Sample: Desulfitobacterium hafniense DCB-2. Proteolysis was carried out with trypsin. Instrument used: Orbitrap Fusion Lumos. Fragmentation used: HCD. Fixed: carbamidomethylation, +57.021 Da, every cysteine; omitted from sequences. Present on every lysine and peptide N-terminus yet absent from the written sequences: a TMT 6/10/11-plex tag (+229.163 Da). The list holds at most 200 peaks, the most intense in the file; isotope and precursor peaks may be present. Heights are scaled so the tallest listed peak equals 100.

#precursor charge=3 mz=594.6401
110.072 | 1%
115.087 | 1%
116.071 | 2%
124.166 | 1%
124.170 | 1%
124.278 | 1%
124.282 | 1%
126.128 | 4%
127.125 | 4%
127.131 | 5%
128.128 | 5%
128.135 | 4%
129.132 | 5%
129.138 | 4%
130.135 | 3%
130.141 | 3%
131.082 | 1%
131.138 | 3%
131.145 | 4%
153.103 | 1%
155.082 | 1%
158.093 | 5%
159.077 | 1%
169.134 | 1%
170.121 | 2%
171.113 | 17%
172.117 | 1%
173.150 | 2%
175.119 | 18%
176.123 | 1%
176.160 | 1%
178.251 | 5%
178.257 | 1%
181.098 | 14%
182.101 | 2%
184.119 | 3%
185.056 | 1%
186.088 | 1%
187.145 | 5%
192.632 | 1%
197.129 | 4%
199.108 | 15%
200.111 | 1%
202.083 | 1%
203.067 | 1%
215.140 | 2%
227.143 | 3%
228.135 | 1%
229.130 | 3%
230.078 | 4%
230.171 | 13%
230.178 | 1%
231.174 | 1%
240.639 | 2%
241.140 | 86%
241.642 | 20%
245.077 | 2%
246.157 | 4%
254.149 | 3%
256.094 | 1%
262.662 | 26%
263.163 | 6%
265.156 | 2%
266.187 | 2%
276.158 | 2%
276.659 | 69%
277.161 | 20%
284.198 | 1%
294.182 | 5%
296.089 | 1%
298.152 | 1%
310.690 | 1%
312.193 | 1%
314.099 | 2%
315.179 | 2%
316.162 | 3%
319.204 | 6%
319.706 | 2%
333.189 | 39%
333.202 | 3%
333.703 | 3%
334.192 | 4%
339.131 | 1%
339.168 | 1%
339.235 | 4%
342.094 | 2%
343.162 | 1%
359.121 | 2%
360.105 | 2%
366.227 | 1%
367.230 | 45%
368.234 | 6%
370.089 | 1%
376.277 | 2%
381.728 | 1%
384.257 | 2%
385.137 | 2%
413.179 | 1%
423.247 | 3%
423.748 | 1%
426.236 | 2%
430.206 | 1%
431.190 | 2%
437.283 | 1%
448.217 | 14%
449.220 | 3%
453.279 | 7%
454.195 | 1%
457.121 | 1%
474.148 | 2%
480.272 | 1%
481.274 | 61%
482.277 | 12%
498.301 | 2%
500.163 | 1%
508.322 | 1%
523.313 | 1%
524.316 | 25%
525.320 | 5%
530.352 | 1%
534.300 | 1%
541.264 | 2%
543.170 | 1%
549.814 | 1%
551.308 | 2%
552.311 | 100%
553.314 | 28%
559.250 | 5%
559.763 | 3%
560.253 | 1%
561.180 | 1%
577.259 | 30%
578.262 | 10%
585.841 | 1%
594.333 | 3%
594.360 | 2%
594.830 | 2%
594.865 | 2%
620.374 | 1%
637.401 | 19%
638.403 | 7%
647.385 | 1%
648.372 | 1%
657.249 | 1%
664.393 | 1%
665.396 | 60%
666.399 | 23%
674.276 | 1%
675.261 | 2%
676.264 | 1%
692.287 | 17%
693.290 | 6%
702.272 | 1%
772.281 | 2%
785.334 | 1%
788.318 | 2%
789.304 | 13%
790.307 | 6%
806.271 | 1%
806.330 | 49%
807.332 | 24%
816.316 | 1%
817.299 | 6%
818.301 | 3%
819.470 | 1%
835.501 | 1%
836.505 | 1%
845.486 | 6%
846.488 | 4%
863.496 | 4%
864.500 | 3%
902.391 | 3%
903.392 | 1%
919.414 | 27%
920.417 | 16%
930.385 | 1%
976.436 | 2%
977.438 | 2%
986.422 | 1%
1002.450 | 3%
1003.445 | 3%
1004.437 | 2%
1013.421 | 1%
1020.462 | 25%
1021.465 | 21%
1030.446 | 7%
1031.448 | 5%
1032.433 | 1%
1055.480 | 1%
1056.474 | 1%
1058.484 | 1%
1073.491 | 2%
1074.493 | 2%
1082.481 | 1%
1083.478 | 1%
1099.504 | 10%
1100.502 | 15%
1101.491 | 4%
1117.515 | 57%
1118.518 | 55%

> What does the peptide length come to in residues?
14 residues in total.

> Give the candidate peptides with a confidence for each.
HNALPTINDEDSAR (99%)

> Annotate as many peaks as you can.
552.311 [b3], 241.140 [b2++], 276.659 [b3++], 481.274 [b2], 665.396 [b4], 1117.515 [y10], 1118.518 [y10 isotope], 806.330 [y7], 367.230 [b1], 333.189 [y3], 577.259 [y5], 553.314 [b3 isotope], 919.414 [y8], 1020.462 [y9], 524.316 [a3], 807.332 [y7 isotope], 666.399 [b4 isotope], 1021.465 [y9 isotope], 241.642 [b2++ isotope], 277.161 [b3++ isotope], 637.401 [a4], 175.119 [y1], 692.287 [y6], 171.113 [PT-CO internal], 920.417 [y8 isotope], 199.108 [PT internal], 448.217 [y4], 181.098 [PT-H2O internal], 789.304 [y7-NH3], 230.171 [whole tag], 482.277 [b2 isotope], 1099.504 [y10-H2O], 578.262 [y5 isotope], 638.403 [a4 isotope], 453.279 [a2], 693.290 [y6 isotope], 368.234 [b1 isotope], 845.486 [b6-H2O], 790.307 [y7-NH3 isotope], 158.093 [y1-NH3], 525.320 [a3 isotope], 127.131 [tag reporter], 294.182 [LPT-H2O internal], 129.132 [tag reporter], 128.128 [tag reporter], 187.145 [TI-CO internal], 339.235 [a1], 131.145 [tag reporter], 863.496 [b6], 230.078 [ND internal], 129.138 [tag reporter], 197.129 [TI-H2O internal], 846.488 [b6-H2O isotope], 126.128 [tag reporter], 246.157 [y2], 334.192 [y3 isotope], 128.135 [tag reporter], 127.125 [tag reporter], 333.202 [b4++], 316.162 [y3-NH3], 131.138 [tag reporter], 1002.450 [y9-H2O], 130.135 [tag reporter], 130.141 [tag reporter], 229.130 [y2-NH3], 864.500 [b6 isotope], 333.703 [b4++ isotope], 423.247 [b6-H2O++], 902.391 [y8-NH3], 449.220 [y4 isotope], 184.119 [b1++], 426.236 [PTIN internal], 541.264 [PTIND internal], 245.077 [DE internal], 431.190 [y4-NH3], 474.148 [NDED internal], 359.121 [NDE internal], 788.318 [y7-H2O], 360.105 [DED internal], 675.261 [y6-NH3], 342.094 [DED-H2O internal], 315.179 [y3-H2O], 215.140 [TI internal], 182.101 [PT-H2O internal isotope], 648.372 [b4-NH3], 200.111 [PT internal isotope], 343.162 [IND internal], 172.117 [PT-CO internal isotope], 176.123 [y1 isotope], 903.392 [y8-NH3 isotope], 228.135 [IN internal], 423.748 [b6-H2O++ isotope], 131.082 [SA-CO internal], 312.193 [LPT internal], 202.083 [ND-CO internal], 186.088 [NA internal], 836.505 [a6 isotope], 835.501 [a6], 159.077 [SA internal], 381.728 [b5++], 674.276 [y6-H2O], 110.072 [H immonium], 203.067 [DS internal], 231.174 [whole tag isotope], 430.206 [y4-H2O], 534.300 [b3-H2O], 647.385 [b4-H2O], 185.056 [DS-H2O internal], 676.264 [y6-NH3 isotope]

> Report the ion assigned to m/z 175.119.
m/z 175.119 is labelled y1, which refers to the last residue (R), charge 1+.

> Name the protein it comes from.
Outer membrane efflux protein (Dhaf_4479, B8FWI2), residues 104 to 117.